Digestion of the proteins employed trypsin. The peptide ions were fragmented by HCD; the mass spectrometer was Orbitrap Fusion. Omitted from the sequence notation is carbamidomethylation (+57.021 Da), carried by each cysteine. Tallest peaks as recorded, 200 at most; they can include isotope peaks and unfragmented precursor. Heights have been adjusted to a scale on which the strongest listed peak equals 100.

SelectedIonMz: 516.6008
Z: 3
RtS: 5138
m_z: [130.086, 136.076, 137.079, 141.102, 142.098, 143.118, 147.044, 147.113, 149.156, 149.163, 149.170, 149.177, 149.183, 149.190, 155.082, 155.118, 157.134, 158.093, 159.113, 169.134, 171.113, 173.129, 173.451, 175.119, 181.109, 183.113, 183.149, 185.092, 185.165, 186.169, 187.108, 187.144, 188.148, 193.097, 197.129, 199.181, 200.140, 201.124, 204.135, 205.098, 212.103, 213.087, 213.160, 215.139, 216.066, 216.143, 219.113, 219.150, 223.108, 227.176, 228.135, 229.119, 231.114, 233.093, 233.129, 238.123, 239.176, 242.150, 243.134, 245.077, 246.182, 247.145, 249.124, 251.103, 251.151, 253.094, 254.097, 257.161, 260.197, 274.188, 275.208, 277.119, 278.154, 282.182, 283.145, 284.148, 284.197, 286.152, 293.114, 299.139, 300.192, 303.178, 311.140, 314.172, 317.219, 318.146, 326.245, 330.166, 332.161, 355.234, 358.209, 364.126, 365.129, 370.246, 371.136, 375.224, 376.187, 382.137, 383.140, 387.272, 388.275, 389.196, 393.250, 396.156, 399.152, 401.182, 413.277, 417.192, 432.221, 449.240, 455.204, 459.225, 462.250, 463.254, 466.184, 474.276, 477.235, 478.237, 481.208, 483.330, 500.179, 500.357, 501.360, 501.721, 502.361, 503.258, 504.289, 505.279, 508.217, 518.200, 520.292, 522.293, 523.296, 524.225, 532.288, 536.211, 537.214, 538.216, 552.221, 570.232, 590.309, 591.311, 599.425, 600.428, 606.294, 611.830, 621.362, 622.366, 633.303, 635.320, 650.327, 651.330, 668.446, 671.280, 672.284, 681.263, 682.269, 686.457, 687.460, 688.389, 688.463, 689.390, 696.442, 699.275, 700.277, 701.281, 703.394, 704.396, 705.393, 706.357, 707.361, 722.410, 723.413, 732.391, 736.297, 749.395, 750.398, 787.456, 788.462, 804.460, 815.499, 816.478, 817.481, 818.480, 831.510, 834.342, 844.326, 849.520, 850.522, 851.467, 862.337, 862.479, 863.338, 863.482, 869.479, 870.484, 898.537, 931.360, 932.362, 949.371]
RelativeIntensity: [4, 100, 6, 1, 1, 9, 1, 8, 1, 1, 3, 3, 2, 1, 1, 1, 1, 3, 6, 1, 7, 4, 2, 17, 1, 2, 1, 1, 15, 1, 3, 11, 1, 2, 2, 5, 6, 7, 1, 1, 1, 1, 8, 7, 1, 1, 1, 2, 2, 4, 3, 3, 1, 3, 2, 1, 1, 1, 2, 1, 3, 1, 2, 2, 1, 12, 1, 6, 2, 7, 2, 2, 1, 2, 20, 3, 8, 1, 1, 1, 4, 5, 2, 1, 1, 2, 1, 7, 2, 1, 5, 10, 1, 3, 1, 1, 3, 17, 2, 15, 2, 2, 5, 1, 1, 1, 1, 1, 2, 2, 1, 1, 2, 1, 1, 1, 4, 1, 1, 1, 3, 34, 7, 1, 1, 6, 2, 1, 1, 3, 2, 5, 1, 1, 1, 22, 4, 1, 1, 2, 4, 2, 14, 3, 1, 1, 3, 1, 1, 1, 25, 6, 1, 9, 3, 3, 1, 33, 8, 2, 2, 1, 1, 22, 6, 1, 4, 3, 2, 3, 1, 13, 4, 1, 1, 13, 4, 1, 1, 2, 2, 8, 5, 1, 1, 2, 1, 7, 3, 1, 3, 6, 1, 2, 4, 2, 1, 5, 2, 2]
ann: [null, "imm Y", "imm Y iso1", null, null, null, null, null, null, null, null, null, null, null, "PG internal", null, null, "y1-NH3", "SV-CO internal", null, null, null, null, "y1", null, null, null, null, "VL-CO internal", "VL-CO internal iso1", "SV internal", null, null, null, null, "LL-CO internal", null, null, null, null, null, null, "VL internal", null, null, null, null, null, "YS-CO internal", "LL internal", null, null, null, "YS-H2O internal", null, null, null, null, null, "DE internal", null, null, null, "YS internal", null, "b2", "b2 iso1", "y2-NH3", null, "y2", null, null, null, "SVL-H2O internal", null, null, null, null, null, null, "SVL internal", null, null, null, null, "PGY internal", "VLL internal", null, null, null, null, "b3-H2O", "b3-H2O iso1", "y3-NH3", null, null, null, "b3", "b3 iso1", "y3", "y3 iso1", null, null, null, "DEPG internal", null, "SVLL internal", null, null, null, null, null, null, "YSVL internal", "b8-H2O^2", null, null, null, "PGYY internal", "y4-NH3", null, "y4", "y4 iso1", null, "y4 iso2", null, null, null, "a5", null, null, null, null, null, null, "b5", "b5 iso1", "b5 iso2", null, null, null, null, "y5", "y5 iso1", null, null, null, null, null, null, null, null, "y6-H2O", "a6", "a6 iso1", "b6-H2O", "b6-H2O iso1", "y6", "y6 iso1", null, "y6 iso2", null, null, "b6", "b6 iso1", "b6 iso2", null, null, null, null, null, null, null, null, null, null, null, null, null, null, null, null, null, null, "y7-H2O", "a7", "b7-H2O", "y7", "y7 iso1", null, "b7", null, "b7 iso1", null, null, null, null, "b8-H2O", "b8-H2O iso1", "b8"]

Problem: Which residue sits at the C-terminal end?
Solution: That is arginine (R).

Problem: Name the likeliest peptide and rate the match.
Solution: HDEPGYYSVLLVR [0.99]

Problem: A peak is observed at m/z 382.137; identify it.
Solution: mz=382.137; ion=b3; description=the first 3 residues (HDE), charge 1+